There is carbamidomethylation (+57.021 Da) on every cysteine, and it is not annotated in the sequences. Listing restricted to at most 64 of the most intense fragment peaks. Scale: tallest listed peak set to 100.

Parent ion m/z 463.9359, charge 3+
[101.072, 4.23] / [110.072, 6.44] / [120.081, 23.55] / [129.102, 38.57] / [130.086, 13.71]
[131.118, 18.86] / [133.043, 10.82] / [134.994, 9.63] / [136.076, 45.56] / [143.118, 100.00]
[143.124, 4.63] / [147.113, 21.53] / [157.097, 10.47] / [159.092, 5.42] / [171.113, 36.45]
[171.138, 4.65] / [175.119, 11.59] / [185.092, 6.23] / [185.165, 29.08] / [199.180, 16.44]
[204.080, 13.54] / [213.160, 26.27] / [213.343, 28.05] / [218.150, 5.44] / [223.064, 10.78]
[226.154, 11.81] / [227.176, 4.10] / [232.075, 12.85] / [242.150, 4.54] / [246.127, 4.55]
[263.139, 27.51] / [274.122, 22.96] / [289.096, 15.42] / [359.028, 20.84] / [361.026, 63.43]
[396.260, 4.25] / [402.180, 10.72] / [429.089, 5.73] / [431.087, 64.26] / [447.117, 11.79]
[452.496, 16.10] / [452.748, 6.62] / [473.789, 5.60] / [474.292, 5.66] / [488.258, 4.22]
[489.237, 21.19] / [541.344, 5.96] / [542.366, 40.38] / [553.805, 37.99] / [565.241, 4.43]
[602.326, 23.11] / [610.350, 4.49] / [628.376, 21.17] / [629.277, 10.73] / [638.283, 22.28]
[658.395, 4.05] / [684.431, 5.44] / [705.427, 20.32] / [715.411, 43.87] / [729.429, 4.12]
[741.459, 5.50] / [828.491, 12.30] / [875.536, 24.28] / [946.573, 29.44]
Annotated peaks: 129.102 is y1-H2O, 130.086 is y1-NH3, 133.043 is C(cam) immonium, 136.076 is Y immonium, 143.118 is a2, 147.113 is y1, 171.113 is b2, 218.150 is y2, 242.150 is int AGL, 289.096 is int CAG, 396.260 is int PKVA, 402.180 is int ICAG, 473.789 is y9++, 474.292 is y9++ isotope, 542.366 is y5, 553.805 is y10++, 610.350 is y11++, 705.427 is y6, 875.536 is y8, 946.573 is y9
Interpretation: AVICAGLYPKVAK
Estimated probability: 99%
Molecular formula: C64H108N16O16S
Calculated mass: 1388.7850 Da
Precursor error: +0.6 ppm
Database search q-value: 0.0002
Source protein: ATP-dependent DNA/RNA helicase DHX36 (Dhx36, Q8VHK9)

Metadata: Organism: Mus musculus. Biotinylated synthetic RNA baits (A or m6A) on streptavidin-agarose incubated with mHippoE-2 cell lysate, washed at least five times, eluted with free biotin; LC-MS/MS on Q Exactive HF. The proteins were cleaved with trypsin. Spectra were acquired on Q Exactive HF.